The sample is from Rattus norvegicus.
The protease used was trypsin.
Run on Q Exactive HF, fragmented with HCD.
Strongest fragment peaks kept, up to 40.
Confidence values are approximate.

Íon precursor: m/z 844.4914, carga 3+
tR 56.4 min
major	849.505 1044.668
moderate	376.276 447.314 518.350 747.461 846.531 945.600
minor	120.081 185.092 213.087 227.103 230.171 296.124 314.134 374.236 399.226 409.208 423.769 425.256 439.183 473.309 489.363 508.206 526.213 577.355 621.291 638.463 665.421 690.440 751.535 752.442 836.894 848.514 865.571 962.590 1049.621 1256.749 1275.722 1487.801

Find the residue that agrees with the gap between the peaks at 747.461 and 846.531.
A difference of 99.070 is observed; it matches valine (V), residue mass 99.068.

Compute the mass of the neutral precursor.
Evaluating 3 × (m/z − 1.00728) gives 2530.452 Da.

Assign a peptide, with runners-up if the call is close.
- [TMT6plex]-SFLIGVVVPDPESLPSFAAK[TMT6plex]	99%

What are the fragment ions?
ion	m/z
immonium F	120.081
internal PS	185.092
internal PD	213.087
internal PE	227.103
cleaved tag	230.171
internal PES-18	296.124
internal PES	314.134
y1	376.276
internal VPDP	409.208
y6^2	425.256
internal PDPE	439.183
y2	447.314
y3	518.350
internal PDPES	526.213
b3	577.355
y4	665.421
b4	690.440
b5	747.461
b6	846.531
y6	849.505
b7	945.600
y7	962.590
b8	1044.668
y8	1049.621
b10	1256.749
y10	1275.722
y12	1487.801